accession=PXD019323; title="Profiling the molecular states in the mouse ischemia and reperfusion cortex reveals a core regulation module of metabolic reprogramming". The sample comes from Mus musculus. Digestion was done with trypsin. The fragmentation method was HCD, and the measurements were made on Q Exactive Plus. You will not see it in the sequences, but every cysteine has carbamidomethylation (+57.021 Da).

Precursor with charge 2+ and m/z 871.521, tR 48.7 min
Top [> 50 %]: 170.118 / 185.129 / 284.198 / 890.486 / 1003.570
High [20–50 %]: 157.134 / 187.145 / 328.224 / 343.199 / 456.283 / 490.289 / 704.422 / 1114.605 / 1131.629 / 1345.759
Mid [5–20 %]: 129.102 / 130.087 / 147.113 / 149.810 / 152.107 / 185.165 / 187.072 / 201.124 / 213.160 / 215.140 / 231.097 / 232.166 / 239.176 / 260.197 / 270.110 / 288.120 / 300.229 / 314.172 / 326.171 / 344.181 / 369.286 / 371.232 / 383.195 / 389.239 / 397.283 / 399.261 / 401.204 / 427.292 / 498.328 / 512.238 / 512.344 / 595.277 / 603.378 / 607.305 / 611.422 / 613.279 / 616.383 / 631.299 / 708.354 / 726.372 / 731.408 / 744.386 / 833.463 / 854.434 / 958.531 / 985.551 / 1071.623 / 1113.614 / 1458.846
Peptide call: ALVLK[+86.0368]QLGETLTELK - fairly confident
Modifications: hydroxyisobutyrylation on K5
Chemical formula: C79H140N18O25
Theoretical neutral mass: 1741.0237 Da
Intensity explained: 75%
Backbone bonds with an ion: 13 of 14
From protein: SRC kinase signaling inhibitor 1 (Srcin1, Q9QWI6)
Residues: 830-844
Protein's organism: Mus musculus
Stretches of unproven order: A1-L2
Matched peaks:
  147.113 y1
  260.197 y2
  389.239 y3
  490.289 y4
  603.378 y5
  704.422 y6
  833.463 y7
  890.486 y8
  1003.570 y9
  1131.629 y10
  1345.759 y11
  1458.846 y12
  185.129 b2
  284.198 b3
  397.283 b4
  129.102 y1-H2O
  130.087 y1-NH3
  371.232 y3-H2O
  985.551 y9-H2O
  1113.614 y10-H2O
  1114.605 y10-NH3
  157.134 a2
  369.286 a4
  185.165 internal-LV-CO
  187.072 internal-GE
  187.145 internal-TL-CO
  213.160 internal-LV
  215.140 internal-TL
  231.097 internal-ET
  270.110 internal-GET-H2O
  288.120 internal-GET
  300.229 internal-LK[+86.0368]-CO
  326.171 internal-ETL-H2O
  328.224 internal-LK[+86.0368]
  343.199 internal-K[+86.0368]Q
  344.181 internal-ETL
  401.204 internal-LGET
  427.292 internal-VLK[+86.0368]
  456.283 internal-LK[+86.0368]Q